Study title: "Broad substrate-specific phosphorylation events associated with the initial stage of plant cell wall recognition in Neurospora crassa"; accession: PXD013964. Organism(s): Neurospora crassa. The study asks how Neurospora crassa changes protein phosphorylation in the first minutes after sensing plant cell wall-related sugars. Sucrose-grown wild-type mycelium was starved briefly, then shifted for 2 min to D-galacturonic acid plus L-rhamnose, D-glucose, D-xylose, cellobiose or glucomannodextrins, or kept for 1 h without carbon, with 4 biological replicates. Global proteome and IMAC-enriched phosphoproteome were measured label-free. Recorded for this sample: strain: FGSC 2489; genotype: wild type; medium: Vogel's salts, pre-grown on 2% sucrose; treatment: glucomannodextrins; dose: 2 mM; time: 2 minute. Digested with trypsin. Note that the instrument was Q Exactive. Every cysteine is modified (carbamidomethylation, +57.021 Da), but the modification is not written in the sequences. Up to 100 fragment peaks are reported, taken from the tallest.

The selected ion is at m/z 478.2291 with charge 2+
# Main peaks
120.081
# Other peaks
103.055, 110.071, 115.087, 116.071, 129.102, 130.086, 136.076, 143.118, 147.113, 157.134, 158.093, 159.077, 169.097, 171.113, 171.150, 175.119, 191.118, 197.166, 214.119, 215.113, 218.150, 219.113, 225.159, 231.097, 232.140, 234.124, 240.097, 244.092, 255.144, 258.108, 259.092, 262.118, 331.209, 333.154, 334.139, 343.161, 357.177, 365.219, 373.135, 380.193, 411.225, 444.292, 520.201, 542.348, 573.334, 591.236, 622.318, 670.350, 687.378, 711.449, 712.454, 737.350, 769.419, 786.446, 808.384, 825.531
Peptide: FADE[Methyl]NFAK
Certainty: 0.75
Not ruled out: -
Neutral mass: 954.444 Da
Ion assignments:
120.081 imm. F
129.102 y1-H2O
130.086 y1-NH3
147.113 y1
191.118 a2
218.150 y2
219.113 b2
231.097 internal DE[Methyl]-CO
234.124 internal NF-CO
240.097 internal E[Methyl]N-H2O
258.108 internal E[Methyl]N
259.092 internal DE[Methyl]
262.118 internal NF
333.154 internal NFA
334.139 b3
365.219 y3
373.135 internal DE[Methyl]N
520.201 internal DE[Methyl]NF
591.236 b5
622.318 y5
737.350 y6
808.384 y7